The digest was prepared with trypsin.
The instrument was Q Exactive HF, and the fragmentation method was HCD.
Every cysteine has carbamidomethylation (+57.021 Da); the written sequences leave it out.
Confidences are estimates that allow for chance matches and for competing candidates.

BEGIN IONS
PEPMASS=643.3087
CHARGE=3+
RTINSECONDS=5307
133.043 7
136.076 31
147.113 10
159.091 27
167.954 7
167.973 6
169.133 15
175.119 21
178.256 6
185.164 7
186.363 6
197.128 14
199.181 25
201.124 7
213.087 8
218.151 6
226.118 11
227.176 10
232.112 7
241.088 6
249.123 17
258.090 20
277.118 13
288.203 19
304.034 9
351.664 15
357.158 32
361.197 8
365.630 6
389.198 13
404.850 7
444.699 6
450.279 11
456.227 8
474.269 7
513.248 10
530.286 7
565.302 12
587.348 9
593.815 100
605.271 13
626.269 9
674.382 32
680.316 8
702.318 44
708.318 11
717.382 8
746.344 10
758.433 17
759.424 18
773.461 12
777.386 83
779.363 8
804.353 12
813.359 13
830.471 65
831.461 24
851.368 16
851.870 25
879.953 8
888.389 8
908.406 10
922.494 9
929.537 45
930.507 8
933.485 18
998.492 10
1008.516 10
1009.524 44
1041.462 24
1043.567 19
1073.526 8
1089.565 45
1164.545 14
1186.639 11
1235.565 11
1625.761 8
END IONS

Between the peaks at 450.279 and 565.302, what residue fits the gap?
Delta = 115.023; match: aspartate (D) (residue mass 115.027).

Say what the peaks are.
175.119: y1+, 450.279: y3+, 565.302: y4+, 777.386: y6+, 389.198: y6++, 933.485: y8+, 1164.545: y10+, 1235.565: y11+, 851.368: y15++, 227.176: b2+, 746.344: b7-H2O+, 199.181: a2+, 133.043: imm. C(cam), 851.870: y15++ iso1

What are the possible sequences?
LLDGM[Oxidation]FAACGVPDDKFR
Assignment confidence: secure, 99%